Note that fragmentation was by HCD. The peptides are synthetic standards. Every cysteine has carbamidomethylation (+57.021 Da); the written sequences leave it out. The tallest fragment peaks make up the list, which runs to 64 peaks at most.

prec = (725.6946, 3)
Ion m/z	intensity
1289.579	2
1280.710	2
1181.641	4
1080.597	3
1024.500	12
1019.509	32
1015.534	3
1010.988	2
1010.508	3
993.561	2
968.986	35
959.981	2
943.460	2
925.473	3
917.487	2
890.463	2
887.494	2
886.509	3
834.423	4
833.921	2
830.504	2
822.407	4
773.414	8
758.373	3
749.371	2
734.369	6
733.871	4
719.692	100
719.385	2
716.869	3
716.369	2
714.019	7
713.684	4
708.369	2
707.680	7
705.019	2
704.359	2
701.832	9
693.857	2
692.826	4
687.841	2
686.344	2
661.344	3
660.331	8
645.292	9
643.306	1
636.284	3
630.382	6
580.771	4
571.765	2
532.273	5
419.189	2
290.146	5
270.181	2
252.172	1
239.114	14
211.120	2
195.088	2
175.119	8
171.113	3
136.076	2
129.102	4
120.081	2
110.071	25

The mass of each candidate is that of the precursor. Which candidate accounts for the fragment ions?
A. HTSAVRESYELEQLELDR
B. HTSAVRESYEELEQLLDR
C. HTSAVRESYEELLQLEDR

C
The counts of b and y ions that match are 13 for A, 14 for B and 19 for C.

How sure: very high
Marked peaks:
y1: 175.119
y2: 290.146
y3: 419.189
y4: 532.273
y5: 660.331
y6: 773.414
y7: 886.509
y8: 1015.534
y15++: 925.473
y16++: 968.986
y17++: 1019.509
b2: 239.114
b10++: 580.771
b11: 1289.579
b11++: 645.292
b12++: 701.832
b13++: 758.373
b14++: 822.407
b16++: 943.460
y5-NH3: 643.306
y16-H2O++: 959.981
y17-H2O++: 1010.508
y17-NH3++: 1010.988
b10-H2O++: 571.765
b11-H2O++: 636.284
b12-H2O++: 692.826
b13-H2O++: 749.371
a2: 211.120
precursor-H2O+++: 719.692
internal AV: 171.113
immonium H: 110.071
immonium Y: 136.076